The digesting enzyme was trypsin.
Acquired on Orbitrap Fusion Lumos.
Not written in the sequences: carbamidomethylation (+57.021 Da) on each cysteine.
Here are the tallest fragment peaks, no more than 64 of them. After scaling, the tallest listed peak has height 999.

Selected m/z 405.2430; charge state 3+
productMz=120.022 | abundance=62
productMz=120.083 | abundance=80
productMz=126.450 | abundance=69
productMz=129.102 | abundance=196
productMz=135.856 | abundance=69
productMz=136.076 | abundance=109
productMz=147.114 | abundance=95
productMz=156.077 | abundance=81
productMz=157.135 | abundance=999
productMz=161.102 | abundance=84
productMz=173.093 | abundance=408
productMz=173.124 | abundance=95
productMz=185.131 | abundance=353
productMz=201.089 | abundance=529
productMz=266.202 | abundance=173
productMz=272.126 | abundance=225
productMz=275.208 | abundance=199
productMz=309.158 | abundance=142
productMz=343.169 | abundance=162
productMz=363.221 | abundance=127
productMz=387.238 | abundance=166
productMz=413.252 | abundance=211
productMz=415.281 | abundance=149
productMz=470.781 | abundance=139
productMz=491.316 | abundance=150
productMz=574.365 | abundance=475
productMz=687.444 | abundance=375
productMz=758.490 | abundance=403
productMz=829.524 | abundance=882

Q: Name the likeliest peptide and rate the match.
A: AIAEAALAEVKK
Probability correct: 0.99

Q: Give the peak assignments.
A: 157.135 is a2, 829.524 is y8, 201.089 is internal-AE, 574.365 is y5, 173.093 is internal-AE-CO, 758.490 is y7, 687.444 is y6, 185.131 is b2, 272.126 is internal-AEA, 275.208 is y2, 470.781 is y9-H2O(2+), 147.114 is y1

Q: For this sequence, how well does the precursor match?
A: Calculated m/z 405.2432 implies an error of -0.5 ppm.

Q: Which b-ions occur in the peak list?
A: b2.

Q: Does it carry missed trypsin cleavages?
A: 1, after K11.

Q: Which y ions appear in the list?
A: y1, y2, y5, y6, y7 and y8.